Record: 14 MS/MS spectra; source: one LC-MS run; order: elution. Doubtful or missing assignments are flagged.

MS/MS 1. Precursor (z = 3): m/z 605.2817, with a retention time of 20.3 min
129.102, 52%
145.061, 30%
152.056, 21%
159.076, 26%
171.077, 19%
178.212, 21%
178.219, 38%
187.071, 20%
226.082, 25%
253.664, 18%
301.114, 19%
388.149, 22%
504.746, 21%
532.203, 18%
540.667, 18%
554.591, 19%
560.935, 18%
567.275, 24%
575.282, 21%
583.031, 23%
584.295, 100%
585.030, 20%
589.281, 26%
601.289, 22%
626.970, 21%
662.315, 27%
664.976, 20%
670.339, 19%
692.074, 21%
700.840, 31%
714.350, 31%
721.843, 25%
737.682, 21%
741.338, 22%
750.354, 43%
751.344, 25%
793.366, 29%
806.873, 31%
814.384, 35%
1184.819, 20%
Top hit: unidentified

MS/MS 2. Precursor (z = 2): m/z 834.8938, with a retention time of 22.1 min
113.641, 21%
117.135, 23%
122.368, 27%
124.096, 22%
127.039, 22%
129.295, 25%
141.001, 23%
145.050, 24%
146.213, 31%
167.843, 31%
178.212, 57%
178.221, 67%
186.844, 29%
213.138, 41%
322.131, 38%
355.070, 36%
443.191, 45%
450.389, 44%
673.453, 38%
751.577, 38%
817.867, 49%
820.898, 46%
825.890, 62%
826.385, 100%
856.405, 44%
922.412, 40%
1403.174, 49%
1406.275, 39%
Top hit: no reliable match

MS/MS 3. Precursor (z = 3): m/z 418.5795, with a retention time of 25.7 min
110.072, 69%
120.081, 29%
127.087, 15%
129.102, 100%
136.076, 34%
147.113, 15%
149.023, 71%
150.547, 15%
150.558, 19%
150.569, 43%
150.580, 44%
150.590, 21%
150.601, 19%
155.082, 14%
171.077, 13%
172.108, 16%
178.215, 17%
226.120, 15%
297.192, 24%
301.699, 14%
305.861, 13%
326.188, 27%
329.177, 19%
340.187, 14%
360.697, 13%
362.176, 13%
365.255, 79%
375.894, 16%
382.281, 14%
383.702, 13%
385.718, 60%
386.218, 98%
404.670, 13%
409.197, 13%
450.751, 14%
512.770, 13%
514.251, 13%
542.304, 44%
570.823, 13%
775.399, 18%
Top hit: unidentified

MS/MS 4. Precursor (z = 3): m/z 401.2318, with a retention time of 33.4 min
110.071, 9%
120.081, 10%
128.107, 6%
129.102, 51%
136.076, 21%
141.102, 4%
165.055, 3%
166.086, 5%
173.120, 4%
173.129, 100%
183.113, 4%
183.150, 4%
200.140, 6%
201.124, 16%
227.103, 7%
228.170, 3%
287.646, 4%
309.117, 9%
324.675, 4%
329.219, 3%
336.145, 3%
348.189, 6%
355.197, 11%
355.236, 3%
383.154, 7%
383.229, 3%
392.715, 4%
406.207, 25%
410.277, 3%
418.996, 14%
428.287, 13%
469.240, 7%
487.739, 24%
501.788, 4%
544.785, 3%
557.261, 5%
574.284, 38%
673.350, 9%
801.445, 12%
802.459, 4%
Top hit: KSDKDVKPTAL
Assignment confidence: medium, 80%
Peak annotations:
b3++: 166.086
b5++: 287.646
y4-H2O: 383.229
b7-NH3++: 392.715
b5-NH3: 557.261
b5: 574.284
b6: 673.350
b7: 801.445

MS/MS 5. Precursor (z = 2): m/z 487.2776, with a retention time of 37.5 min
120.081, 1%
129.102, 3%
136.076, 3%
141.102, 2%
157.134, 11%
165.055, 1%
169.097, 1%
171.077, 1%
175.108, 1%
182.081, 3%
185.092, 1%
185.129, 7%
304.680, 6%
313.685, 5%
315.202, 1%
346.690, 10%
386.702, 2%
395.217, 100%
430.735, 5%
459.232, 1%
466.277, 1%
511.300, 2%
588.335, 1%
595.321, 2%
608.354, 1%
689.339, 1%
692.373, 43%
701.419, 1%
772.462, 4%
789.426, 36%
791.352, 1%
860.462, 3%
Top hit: IAPPERKY
Assignment confidence: fairly high, 95%
Peak annotations:
Imm-Y: 136.076
AP-CO internal: 141.102
a2: 157.134
AP internal: 169.097
y1: 182.081
b2: 185.129
y5++: 346.690
y6-NH3++: 386.702
y6++: 395.217
y7++: 430.735
y3: 466.277
PERK internal: 511.300
y4: 595.321
PPERK internal: 608.354
y5: 692.373
y6: 789.426
y7: 860.462

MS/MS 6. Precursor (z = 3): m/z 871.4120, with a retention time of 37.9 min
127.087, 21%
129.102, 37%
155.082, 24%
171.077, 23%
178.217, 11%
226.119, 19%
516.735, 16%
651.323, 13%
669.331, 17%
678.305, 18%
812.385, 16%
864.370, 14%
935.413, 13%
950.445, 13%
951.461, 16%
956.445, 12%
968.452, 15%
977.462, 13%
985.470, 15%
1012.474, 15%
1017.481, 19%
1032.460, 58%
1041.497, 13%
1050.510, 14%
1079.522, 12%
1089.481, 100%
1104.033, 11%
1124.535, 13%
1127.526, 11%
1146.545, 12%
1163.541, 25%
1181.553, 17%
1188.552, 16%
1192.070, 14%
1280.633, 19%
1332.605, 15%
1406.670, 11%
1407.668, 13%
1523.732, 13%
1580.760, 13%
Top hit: RDENGSLYPGVTAIDM(ox)MYKEGLH
Assignment confidence: low, 40%
Also possible: RDENGSLYPGVTAIDMM(ox)YKEGLH, very low, 30%
These differ only in where the modification sits.
Peak annotations, taking the likeliest candidate:
PG-CO internal: 127.087
PG internal: 155.082
b9++: 516.735
b8: 935.413
y17-H2O++: 968.452
y17++: 977.462
y18-NH3++: 1012.474
b9: 1032.460
b10: 1089.481
b11: 1188.552
y13: 1523.732
y14: 1580.760

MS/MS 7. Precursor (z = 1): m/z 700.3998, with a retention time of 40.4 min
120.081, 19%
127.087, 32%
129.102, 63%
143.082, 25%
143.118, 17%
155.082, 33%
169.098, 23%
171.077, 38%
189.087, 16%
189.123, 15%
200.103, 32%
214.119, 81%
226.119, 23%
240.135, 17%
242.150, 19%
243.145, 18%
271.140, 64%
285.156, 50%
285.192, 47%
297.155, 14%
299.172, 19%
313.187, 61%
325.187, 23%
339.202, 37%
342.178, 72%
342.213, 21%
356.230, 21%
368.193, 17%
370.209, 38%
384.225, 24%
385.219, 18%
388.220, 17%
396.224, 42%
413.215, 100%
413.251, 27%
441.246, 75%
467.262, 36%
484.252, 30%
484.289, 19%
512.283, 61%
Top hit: GVGVGAAAV
Assignment confidence: medium, 70%
Also possible: AVAAGAAVA, very low, 20%; AAGIQALG, very low, 5%
The fragments do not clearly separate these candidates.
Peak annotations, taking the likeliest candidate:
a2: 129.102
y2: 189.123
GAA internal: 200.103
b3: 214.119
y3-H2O: 242.150
GAAA internal: 271.140
GVGA internal: 285.156
a4: 285.192
VGAA internal: 299.172
b4: 313.187
a5: 342.213
b5: 370.209
y5: 388.220
a6: 413.251
b6: 441.246
a7: 484.289
b7: 512.283

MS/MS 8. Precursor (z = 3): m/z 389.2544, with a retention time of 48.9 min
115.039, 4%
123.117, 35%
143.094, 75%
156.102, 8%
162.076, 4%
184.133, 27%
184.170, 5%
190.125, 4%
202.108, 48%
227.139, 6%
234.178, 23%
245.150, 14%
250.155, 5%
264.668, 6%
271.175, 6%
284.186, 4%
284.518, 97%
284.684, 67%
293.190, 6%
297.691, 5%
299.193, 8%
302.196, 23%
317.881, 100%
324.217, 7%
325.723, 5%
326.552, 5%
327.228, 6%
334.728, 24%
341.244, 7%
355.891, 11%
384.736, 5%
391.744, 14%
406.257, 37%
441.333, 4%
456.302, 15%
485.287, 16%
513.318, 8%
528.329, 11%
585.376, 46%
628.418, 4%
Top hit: none found

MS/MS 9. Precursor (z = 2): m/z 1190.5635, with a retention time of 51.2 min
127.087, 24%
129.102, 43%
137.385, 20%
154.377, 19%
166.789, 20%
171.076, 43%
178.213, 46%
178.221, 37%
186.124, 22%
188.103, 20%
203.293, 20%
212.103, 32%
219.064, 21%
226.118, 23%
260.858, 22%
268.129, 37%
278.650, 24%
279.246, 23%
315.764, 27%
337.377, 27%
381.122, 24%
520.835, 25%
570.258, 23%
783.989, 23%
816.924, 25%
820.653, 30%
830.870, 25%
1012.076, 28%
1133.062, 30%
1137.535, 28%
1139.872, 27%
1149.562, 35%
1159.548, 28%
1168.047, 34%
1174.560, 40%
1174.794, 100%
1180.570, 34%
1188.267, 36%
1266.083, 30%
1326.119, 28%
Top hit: none found

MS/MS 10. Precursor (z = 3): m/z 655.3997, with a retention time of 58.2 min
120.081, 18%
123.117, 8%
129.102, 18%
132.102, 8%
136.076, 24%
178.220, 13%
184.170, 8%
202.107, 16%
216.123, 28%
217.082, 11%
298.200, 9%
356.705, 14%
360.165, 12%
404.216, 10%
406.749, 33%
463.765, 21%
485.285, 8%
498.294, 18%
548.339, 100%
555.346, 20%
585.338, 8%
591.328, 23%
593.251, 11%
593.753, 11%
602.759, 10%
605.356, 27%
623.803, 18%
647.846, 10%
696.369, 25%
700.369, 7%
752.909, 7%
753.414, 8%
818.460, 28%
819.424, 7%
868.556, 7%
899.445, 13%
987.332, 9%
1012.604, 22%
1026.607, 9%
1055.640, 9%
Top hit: none found

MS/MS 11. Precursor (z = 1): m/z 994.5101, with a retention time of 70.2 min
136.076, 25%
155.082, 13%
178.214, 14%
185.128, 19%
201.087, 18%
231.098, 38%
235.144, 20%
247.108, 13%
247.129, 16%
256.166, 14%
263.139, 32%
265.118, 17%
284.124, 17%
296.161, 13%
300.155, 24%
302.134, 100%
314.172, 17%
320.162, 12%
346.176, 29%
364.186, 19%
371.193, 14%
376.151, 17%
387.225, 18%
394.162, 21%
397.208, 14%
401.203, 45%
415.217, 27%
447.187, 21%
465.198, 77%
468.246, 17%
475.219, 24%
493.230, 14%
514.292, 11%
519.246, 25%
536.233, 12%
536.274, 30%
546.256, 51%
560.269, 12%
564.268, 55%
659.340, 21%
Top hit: VYTEAIADI
Assignment confidence: fairly high, 95%
Peak annotations:
Imm-Y: 136.076
a2: 235.144
y2: 247.129
AIA internal: 256.166
b2: 263.139
TEA-H2O internal: 284.124
EAI-H2O internal: 296.161
y3-H2O: 300.155
TEA internal: 302.134
EAI internal: 314.172
b3: 364.186
AIAD internal: 371.193
YTE-H2O internal: 376.151
YTE internal: 394.162
TEAI internal: 415.217
YTEA internal: 465.198
b4-H2O: 475.219
b4: 493.230
a5: 536.274
b5-H2O: 546.256
b5: 564.268
b6-H2O: 659.340

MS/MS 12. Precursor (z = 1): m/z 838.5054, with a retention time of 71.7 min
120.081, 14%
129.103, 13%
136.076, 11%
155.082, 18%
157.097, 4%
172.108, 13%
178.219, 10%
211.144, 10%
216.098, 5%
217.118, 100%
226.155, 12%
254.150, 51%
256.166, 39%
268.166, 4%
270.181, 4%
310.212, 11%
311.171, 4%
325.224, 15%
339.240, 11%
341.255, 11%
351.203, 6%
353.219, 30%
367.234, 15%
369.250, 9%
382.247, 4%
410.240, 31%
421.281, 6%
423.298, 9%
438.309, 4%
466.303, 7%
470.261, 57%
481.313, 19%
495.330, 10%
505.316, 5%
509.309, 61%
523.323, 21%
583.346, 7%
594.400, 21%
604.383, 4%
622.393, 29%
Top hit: VGVLPGVPT
Assignment confidence: fairly high, 95%
Peak annotations:
a2: 129.103
PG internal: 155.082
b2: 157.097
LP internal: 211.144
y2: 217.118
PGV internal: 254.150
b3: 256.166
LPG internal: 268.166
GVL internal: 270.181
VLP internal: 310.212
a4: 341.255
PGVP internal: 351.203
GVLP internal: 367.234
b4: 369.250
a5: 438.309
b5: 466.303
y5: 470.261
a6: 495.330
b6-H2O: 505.316
b6: 523.323
y6: 583.346
a7: 594.400
b7-H2O: 604.383
b7: 622.393

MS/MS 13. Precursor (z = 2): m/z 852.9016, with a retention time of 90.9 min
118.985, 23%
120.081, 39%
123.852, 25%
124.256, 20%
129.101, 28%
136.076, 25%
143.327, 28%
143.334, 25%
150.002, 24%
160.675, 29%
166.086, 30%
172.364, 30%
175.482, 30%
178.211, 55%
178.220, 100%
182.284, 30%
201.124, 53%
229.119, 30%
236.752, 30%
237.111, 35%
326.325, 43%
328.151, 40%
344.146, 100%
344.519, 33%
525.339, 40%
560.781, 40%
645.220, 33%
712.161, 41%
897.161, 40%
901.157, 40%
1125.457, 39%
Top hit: no peptide assigned

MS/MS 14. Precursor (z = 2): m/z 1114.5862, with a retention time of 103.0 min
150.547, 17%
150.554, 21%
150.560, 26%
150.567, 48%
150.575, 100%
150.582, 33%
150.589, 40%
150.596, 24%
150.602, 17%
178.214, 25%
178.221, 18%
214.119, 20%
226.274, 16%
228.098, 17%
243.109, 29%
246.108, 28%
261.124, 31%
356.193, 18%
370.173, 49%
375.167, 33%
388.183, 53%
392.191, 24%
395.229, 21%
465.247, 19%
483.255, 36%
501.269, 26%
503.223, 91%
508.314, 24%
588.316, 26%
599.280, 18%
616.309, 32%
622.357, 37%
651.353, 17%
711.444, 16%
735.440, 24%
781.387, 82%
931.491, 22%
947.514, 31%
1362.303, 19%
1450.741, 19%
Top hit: none found

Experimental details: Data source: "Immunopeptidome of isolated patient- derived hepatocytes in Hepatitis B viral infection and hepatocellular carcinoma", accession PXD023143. Taxon: Homo sapiens. HLA-I immunoprecipitation from isolated hepatocytes; peptides eluted with 0.15% TFA, 10 kDa filtered, C18/HLB desalted; nanoLC (50 cm C18, 2 h gradient) on Orbitrap Fusion Lumos, positive mode, DDA with HCD fragmentation. Conditions of this sample: extract: HLA-I bound peptides (immunoprecipitation). Was there a digestion step? No, the peptides were measured without protease treatment. Recorded with HCD fragmentation (instrument: Orbitrap Fusion Lumos).